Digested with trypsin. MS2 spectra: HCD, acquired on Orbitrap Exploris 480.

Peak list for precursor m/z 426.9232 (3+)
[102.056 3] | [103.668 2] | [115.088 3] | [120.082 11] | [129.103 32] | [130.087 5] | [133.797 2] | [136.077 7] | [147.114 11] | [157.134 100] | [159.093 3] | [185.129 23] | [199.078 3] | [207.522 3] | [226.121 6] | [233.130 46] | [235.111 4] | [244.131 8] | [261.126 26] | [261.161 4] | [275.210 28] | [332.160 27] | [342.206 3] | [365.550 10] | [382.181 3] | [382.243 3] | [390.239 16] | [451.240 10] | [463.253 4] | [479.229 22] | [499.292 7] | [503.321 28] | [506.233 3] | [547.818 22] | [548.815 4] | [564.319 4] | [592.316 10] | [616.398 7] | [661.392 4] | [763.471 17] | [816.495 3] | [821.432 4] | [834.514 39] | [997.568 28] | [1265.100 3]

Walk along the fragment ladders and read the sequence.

The precursor sits at m/z 426.9232 with charge 3+, so the neutral mass is 1277.748 Da.

Start at 19.018 (water plus a proton) and follow the y series from the C-terminus:
y1 147.114: +128.096 = K
y2 275.210: +128.096 = K
y3 390.239: +115.029 = D
y4 503.321: +113.082 = L/I
y5 616.398: +113.077 = L/I
y6 763.471: +147.073 = F
y7 834.514: +71.043 = A
y8 997.568: +163.054 = Y
Spacing between the final y ion and MH+: 281.19 = an unresolved gap

What the steps support is <gap 281.19>YAFLLDKK; they leave the rest open. Any L could be I.

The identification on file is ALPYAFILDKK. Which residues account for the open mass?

281.19 = ALP (calculated 281.174)
The whole peptide comes to 1277.738 Da, against 1277.748 measured.

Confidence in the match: 99%
Matched peaks: {"157.134": "a2", "233.130": "int PY-CO", "834.514": "y7", "129.103": "y1-H2O", "997.568": "y8", "275.210": "y2", "503.321": "y4", "332.160": "int PYA", "261.126": "int PY", "185.129": "b2", "479.229": "int PYAF", "547.818": "y9^2", "763.471": "y6", "390.239": "y3", "120.082": "imm(F)", "147.114": "y1", "365.550": "y9^3", "592.316": "int PYAFI", "244.131": "int DK", "616.398": "y5", "136.077": "imm(Y)", "499.292": "y8^2", "130.087": "y1-NH3", "261.161": "int FI", "235.111": "int YA", "816.495": "y7-H2O", "382.243": "y6^2", "382.181": "int YAF", "342.206": "int ILD"}